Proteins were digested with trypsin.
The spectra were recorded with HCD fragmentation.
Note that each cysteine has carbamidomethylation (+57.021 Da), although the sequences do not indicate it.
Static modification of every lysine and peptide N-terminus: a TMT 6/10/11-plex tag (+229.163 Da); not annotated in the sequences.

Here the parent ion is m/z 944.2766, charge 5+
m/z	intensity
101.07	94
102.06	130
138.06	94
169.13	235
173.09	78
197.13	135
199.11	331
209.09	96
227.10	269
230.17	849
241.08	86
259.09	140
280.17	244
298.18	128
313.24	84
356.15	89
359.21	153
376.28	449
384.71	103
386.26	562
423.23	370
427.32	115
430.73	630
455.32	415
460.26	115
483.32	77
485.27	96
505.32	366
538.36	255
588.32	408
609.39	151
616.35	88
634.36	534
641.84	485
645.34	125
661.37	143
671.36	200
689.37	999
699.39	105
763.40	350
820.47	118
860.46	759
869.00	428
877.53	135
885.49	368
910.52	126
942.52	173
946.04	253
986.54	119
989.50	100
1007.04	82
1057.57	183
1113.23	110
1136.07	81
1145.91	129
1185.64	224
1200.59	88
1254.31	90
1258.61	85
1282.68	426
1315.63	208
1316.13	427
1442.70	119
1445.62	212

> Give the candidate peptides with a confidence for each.
ETQTPVTAQPKEDEEEEDDVAT[+79.9663]PKPPVEPEEEK
Assignment confidence: firm, 99%

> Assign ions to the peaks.
101.07 imm Q
102.06 imm E
169.13 internal PV-CO
173.09 internal TA
197.13 internal PV
199.11 internal TP
209.09 internal EP-H2O
227.10 internal EP
230.17 cleaved tag
241.08 internal EE-H2O
259.09 internal EE
280.17 internal TPV-H2O
298.18 internal TPV
356.15 internal EPE
359.21 b1
376.28 y1
423.23 internal PPVE
427.32 internal PK-CO
430.73 y5++
455.32 internal PK
460.26 b2
505.32 y2
588.32 b3
616.35 y3-H2O
634.36 y3
641.84 y9++
661.37 a4
671.36 b4-H2O
689.37 b4
699.39 internal PKED
763.40 y4
820.47 b11++
860.46 y5
869.00 y11++
877.53 internal PKPPVE
885.49 b6
910.52 y12-H3PO4++
942.52 b13++
946.04 y13-H3PO4++
986.54 b7
989.50 y6
1007.04 b14++
1057.57 b8
1136.07 b16++
1185.64 b9
1200.59 b17++
1282.68 b10
1315.63 b19++
1316.13 b19++ isotope

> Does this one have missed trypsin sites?
1, on the C-terminal side of K11.